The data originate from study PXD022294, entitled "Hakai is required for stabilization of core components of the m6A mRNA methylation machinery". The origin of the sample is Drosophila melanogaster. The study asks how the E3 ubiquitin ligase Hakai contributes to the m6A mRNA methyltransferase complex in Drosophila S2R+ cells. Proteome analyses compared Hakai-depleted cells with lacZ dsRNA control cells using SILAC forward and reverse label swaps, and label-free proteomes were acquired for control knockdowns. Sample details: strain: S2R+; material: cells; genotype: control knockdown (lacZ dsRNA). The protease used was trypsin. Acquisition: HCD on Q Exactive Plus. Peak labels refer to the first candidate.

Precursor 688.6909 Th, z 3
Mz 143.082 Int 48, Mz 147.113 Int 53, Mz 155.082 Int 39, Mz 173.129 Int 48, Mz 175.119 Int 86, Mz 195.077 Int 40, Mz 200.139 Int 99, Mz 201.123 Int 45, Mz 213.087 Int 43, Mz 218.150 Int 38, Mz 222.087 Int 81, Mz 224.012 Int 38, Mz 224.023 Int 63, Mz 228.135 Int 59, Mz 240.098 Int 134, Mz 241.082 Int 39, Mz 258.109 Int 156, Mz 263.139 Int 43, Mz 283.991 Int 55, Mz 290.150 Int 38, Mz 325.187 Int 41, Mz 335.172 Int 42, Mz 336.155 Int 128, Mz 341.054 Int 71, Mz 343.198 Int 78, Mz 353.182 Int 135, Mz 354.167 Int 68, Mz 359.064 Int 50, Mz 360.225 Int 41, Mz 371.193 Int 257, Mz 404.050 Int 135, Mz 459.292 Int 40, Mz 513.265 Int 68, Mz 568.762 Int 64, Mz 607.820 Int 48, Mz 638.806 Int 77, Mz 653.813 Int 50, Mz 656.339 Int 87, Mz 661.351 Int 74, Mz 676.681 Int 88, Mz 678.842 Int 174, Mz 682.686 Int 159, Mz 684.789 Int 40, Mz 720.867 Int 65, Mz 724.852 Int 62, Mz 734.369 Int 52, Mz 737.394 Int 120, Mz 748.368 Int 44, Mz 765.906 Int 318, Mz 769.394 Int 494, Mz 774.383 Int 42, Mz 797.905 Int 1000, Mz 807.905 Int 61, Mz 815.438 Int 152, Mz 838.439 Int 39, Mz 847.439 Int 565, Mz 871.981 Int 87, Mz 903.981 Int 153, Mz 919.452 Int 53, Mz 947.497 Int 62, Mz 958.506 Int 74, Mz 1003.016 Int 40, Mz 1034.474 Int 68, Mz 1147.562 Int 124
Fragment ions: y1 at 147.113, y2 at 218.150, y4 at 360.225, y5 at 459.292, y11 2+ at 607.820, y13 2+ at 720.867, y14 2+ at 769.394, y15 2+ at 797.905, y16 2+ at 847.439, y17 2+ at 903.981, y18 2+ at 947.497, b2 at 258.109, b3 at 371.193, y2-H2O at 200.139, y2-NH3 at 201.123, y14-CH4SO 2+ at 737.394, y15-CH4SO 2+ at 765.906, y16-CH4SO 2+ at 815.438, y16-H2O 2+ at 838.439, y17-CH4SO 2+ at 871.981, b2-H2O at 240.098, b2-NH3 at 241.082, b3-H2O at 353.182, b3-NH3 at 354.167, b9-H2O at 919.452, a1 at 143.082, a3 at 343.198, p-H2O 3+ at 682.686, internal GP at 155.082
Peptide call: (+42.01)-QSLVGPPESM(+15.99)REHVVAAAK
ID confidence: 0.85
Elemental formula: C88H146N26O29S
Theoretical neutral mass: 2063.0470 Da
Error: +1.9 ppm
Matched intensity: 66%
Protein match: Eukaryotic translation initiation factor 3 subunit C (eIF3c, A1ZAX1)
Location: 690-708
Precursor neutral mass: 2063.051 Da
Residues whose order the peaks leave open: P7-E8, S9-V14